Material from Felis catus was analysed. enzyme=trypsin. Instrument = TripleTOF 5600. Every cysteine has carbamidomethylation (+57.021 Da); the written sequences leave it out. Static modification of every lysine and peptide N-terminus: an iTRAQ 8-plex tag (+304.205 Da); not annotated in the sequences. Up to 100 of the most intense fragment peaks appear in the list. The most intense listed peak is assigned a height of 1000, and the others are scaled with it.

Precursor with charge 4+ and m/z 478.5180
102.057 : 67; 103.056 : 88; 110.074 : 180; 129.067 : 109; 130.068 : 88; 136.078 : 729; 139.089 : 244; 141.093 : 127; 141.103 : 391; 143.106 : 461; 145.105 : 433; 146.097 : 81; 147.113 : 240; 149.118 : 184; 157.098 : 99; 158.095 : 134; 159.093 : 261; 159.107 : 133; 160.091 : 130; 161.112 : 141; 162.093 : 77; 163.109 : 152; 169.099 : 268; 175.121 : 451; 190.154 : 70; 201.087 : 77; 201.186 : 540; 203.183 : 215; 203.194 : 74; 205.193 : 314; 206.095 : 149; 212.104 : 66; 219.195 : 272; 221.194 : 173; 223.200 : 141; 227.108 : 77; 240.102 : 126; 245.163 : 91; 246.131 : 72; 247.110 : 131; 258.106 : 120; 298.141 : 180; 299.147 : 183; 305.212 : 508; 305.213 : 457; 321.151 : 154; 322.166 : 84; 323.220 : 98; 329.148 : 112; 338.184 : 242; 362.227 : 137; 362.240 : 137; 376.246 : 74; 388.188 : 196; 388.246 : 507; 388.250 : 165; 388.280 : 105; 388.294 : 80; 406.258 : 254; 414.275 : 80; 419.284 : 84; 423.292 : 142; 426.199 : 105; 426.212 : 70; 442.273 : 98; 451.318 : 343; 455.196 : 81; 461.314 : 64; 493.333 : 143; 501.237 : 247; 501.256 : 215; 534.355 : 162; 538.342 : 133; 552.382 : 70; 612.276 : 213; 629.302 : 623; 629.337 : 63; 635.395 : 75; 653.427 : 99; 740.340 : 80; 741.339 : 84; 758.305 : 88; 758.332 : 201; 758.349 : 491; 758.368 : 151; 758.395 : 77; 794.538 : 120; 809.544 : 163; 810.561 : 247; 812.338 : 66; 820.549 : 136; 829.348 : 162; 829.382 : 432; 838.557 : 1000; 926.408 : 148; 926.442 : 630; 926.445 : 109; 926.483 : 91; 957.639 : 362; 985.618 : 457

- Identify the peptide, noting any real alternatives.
  TKFPAEQYYR
Conf.: confident, 99%

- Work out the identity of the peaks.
  175.12: y1
338.18: y2
501.24: y3
629.30: y4
758.35: y5
829.38: y6
926.44: y7
406.26: b1
838.56: b2
985.62: b3
158.10: y1-NH3
321.15: y2-NH3
612.28: y4-NH3
740.34: y5-H2O
820.55: b2-H2O
810.56: a2
957.64: a3
298.14: internal PAE
426.20: internal PAEQ
136.08: Imm-Y
305.21: tag ion

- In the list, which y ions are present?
  y1, y2, y3, y4, y5, y6 and y7.

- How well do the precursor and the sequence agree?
  We calculate m/z 478.5201, so the error is -4.3 ppm.